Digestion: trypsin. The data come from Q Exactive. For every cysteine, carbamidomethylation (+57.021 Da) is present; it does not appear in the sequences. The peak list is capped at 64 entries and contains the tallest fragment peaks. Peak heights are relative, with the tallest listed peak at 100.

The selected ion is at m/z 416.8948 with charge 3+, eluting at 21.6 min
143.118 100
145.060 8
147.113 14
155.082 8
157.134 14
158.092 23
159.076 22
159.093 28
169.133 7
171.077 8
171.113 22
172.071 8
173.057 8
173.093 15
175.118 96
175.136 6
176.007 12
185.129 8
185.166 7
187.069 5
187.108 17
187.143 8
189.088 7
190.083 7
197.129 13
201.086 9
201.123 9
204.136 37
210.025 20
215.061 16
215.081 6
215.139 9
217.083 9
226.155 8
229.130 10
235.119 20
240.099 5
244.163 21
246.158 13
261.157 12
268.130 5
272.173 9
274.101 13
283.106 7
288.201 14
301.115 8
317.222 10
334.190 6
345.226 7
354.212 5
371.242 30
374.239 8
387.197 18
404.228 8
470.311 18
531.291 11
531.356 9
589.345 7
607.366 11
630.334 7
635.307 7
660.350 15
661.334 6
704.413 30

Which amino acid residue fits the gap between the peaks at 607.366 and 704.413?
The peaks are 97.047 apart, matching proline (P) with residue mass 97.053.

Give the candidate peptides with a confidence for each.
AVSADTPHVPVR [secure, 99%]

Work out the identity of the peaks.
y1 (175.118), y3 (371.242), y4 (470.311), y5 (607.366), y6 (704.413), b2 (171.113), y1-17 (158.092), y3-17 (354.212), a2 (143.118), SAD internal (274.101)

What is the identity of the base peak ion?
The peak at m/z 143.118 is a2: the first 2 residues (AV), charge 1+, minus CO.